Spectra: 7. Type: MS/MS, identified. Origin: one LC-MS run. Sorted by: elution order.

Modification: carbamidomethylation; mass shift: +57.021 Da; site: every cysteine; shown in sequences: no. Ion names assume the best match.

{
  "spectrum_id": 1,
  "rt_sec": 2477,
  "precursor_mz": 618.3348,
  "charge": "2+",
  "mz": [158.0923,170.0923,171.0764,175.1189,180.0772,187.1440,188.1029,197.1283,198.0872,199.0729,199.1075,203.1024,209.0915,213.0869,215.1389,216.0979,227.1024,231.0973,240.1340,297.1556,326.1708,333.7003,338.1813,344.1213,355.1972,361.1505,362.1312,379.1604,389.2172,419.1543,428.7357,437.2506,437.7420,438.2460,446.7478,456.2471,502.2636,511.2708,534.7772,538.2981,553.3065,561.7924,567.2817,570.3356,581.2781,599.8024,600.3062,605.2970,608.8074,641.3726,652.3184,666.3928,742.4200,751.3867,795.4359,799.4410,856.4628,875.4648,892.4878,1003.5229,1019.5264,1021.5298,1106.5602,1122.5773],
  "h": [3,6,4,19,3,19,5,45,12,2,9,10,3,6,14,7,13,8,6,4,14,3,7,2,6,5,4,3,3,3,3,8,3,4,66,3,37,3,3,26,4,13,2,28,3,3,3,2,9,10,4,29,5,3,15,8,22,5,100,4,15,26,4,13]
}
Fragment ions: 175.1189: y1, 338.1813: y2, 437.2506: y3, 538.2981: y4, 666.3928: y5, 333.7003: y5 2+, 795.4359: y6, 892.4878: y7, 446.7478: y7 2+, 1021.5298: y8, 511.2708: y8 2+, 1122.5773: y9, 561.7924: y9 2+, 215.1389: b2, 158.0923: y1-NH3, 389.2172: y6-H2O 2+, 875.4648: y7-NH3, 437.7420: y7-H2O 2+, 1003.5229: y8-H2O, 502.2636: y8-H2O 2+, 197.1283: b2-H2O, 326.1708: b3-H2O, 187.1440: a2, 199.1075: int. EP-CO, 203.1024: int. TE-CO, 209.0915: int. EP-H2O, 213.0869: int. TE-H2O, 227.1024: int. EP, 231.0973: int. TE, 355.1972: int. PEK, 456.2471: int. PEKT
Sequences that fit:
1. ITEPEKTVYR (prob. 0.99)
Mods: none
Protein match: SPFH domain/band 7 family protein (SPO2617, Q5LQ79)
Probable second peptide in the scan: QSYGGTAPAQVR/2 at m/z 617.81, with 216.0979: b2, 379.1604: b3, 570.3356: y5, 641.3726: y6, 742.4200: y7, 799.4410: y8, 856.4628: y9, 1019.5264: y10, 1106.5602: y11

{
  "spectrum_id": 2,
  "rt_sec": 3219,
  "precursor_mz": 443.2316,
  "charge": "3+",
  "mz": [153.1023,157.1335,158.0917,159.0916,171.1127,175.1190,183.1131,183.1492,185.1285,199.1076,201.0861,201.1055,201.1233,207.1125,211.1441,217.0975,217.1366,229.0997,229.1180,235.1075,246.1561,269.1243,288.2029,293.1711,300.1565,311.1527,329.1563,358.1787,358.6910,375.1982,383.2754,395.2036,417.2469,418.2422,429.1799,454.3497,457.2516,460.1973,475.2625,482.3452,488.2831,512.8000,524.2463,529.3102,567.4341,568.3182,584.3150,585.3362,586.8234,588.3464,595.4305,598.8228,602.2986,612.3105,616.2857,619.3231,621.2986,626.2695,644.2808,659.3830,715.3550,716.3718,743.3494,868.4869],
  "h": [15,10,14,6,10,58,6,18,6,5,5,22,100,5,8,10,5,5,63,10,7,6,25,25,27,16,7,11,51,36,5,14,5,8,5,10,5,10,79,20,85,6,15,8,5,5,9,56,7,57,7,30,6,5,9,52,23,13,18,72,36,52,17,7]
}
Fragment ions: 175.1190: y1, 375.1982: y3, 488.2831: y4, 585.3362: y5, 293.1711: y5 2+, 868.4869: y8, 512.8000: y9 2+, 598.8228: y11 2+, 460.1973: b4, 644.2808: b6, 743.3494: b7, 158.0917: y1-NH3, 626.2695: b6-H2O, 616.2857: a6, 715.3550: a7, 329.1563: int. GDR
Sequences that fit:
1. MGDRPSVPLAER (prob. 0.99)
Mods: none
Protein match: tRNA uridine 5-carboxymethylaminomethyl modification enzyme MnmG (mnmG, Q5LWF3)

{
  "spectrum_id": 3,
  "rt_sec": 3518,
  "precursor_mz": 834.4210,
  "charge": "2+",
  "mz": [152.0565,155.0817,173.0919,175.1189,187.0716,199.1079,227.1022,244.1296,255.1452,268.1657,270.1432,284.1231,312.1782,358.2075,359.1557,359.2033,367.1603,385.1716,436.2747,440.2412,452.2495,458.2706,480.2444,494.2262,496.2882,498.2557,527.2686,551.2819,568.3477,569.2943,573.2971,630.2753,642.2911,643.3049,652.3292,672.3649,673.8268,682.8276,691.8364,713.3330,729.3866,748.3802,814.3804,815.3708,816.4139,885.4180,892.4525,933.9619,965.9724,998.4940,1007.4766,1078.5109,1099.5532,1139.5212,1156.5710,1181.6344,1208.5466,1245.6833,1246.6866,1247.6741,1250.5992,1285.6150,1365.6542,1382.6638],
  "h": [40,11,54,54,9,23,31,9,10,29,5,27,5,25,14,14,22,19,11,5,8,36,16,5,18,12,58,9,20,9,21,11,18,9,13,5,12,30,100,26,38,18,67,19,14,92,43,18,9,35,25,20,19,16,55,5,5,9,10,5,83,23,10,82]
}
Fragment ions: 175.1189: y1, 312.1782: y2, 440.2412: y4, 527.2686: y5, 642.2911: y6, 713.3330: y7, 814.3804: y8, 885.4180: y9, 998.4940: y10, 1099.5532: y11, 1156.5710: y12, 643.3049: y13 2+, 1382.6638: y14, 691.8364: y14 2+, 748.3802: y15 2+, 173.0919: b2, 569.2943: b6, 682.8276: y14-H2O 2+, 155.0817: b2-H2O, 268.1657: b3-H2O, 551.2819: b6-H2O, 652.3292: b7-H2O, 187.0716: int. EG, 199.1079: int. PE-CO, 227.1022: int. PE, 244.1296: int. ATA, 284.1231: int. PEG, 359.1557: int. ATAD, 385.1716: int. PEGT, 498.2557: int. PEGTL
Sequences that fit:
1. ATLPEGTLATADSGAHR (prob. 0.99)
Mods: none
Protein match: Acetolactate synthase, catabolic, putative (SPO2885, Q5LPG3)

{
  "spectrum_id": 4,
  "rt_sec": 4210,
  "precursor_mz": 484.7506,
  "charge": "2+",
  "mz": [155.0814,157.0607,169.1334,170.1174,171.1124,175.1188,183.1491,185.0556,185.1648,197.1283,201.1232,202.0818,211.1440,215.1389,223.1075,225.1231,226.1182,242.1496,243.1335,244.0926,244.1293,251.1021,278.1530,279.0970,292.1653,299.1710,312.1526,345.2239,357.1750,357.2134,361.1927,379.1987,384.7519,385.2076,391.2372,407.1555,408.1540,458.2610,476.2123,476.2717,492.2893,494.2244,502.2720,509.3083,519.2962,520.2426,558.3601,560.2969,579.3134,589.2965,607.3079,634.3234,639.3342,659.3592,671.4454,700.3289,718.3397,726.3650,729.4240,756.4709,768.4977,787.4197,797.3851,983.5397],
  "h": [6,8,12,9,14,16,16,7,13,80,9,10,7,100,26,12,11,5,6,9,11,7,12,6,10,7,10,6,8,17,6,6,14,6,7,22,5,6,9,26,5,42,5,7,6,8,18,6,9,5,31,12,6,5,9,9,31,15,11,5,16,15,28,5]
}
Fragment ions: 476.2717: y4, 639.3342: y5, 726.3650: y6, 243.1335: b2, 458.2610: y4-H2O, 225.1231: b2-H2O, 312.1526: b3-H2O, 718.3397: b6-H2O, 215.1389: a2, 357.2134: int. KDL, 379.1987: int. SYK, 494.2244: int. SYKD
Sequences that fit:
1. EISYKDLT (prob. 0.90)
Mods: none
Protein match: 2-isopropylmalate synthase (leuA, Q5LWC0)

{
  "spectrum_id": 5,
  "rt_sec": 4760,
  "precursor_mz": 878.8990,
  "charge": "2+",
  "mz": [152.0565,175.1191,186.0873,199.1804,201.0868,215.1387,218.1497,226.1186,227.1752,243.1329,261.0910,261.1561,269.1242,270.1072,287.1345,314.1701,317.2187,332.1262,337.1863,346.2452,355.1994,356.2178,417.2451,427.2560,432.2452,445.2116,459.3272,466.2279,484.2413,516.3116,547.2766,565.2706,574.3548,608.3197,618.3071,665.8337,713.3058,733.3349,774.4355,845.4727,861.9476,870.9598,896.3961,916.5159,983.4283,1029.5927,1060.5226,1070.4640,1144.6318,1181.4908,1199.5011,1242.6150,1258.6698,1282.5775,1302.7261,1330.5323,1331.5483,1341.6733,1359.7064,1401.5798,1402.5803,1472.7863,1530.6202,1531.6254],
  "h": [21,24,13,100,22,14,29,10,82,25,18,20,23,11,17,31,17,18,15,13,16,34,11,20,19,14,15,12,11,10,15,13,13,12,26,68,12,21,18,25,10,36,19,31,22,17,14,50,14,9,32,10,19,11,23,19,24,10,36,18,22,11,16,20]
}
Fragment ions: 218.1497: y2, 317.2187: y3, 432.2452: y4, 547.2766: y5, 618.3071: y6, 733.3349: y7, 896.3961: y8, 983.4283: y9, 1070.4640: y10, 1199.5011: y11, 1330.5323: y12, 1401.5798: y13, 1530.6202: y14, 227.1752: b2, 356.2178: b3, 427.2560: b4, 1181.4908: y11-H2O, 199.1804: a2, 314.1701: int. LEA, 332.1262: int. EAM, 445.2116: int. LEAM, 1402.5803: y13 M+1, 1531.6254: y14 M+1
Sequences that fit:
1. ILEAMESSYDADDVAK (prob. 0.99)
Mods: none
Protein match: Transcriptional regulator, GntR family (SPOA0261, Q5LKW8)

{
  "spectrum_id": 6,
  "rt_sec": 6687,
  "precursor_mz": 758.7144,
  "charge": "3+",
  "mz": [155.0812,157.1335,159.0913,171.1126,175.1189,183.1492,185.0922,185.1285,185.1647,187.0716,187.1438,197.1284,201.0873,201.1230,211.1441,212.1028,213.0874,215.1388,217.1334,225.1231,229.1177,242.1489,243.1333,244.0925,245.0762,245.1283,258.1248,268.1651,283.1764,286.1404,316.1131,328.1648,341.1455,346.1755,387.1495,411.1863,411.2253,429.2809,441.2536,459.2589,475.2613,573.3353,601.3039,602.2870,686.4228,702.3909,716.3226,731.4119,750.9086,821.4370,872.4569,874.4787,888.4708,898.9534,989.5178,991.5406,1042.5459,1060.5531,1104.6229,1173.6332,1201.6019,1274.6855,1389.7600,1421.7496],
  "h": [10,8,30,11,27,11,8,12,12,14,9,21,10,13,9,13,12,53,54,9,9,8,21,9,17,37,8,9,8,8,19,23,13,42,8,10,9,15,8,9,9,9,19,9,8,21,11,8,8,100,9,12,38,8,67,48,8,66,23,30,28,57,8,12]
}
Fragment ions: 429.2809: y4, 573.3353: y6, 686.4228: y7, 888.4708: y9, 989.5178: y10, 1201.6019: y12, 212.1028: b2, 341.1455: b3, 601.3039: b5, 716.3226: b6
Sequences that fit:
1. NPELFDPLFPDTSDIGSPGKK (prob. 0.99)
Mods: none
Protein match: PAS domain-containing protein (SPO3868, Q5LLQ4)

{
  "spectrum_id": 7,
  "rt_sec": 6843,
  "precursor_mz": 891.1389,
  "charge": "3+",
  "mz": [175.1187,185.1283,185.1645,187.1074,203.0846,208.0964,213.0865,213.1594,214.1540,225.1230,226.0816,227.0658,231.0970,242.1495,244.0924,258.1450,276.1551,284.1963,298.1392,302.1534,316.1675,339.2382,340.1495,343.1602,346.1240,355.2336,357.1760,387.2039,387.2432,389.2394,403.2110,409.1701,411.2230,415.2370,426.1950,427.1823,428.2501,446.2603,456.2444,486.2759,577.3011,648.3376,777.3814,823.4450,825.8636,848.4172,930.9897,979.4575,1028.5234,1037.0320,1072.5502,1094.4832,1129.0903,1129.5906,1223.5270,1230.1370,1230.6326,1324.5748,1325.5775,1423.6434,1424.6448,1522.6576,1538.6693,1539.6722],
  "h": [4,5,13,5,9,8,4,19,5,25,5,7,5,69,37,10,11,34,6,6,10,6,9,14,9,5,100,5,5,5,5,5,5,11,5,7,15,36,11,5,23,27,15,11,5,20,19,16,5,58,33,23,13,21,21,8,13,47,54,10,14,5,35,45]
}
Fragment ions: 175.1187: y1, 403.2110: y3, 823.4450: y15 2+, 930.9897: y17 2+, 1037.0320: y19 2+, 1072.5502: y20 2+, 1129.0903: y21 2+, 1230.1370: y23 2+, 213.1594: b2, 284.1963: b3, 415.2370: b4, 1028.5234: y19-NH3 2+, 185.1645: a2, 387.2432: a4, 258.1450: int. SLG, 302.1534: int. VAM, 316.1675: int. AMI, 355.2336: int. LGLA, 387.2039: int. AMIA, 1129.5906: y21 2+ M+1, 1230.6326: y23 2+ M+1
Sequences that fit:
1. LVAMIAPDNTPSLGLAQSLGYRPMR (prob. 0.90)
Mods: none
Protein match: Acetyltransferase, GNAT family (SPO2273, Q5LR58)
Probable second peptide in the scan: IQDVTEDMAEAMGLEK/2 at m/z 890.41, with 242.1495: b2, 276.1551: y2, 357.1760: b3, 389.2394: y3, 446.2603: y4, 456.2444: b4, 577.3011: y5, 648.3376: y6, 777.3814: y7, 848.4172: y8, 979.4575: y9, 1094.4832: y10, 1223.5270: y11, 1324.5748: y12, 1423.6434: y13, 1538.6693: y14

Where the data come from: The study's record names Alteromonas macleodii and Ruegeria pomeroyi DSS-3. Sample details: strain: DSS-3; material: cells; medium: glucose + acetate. Proteolytic enzyme: trypsin. Mass spectrometer: Orbitrap Fusion.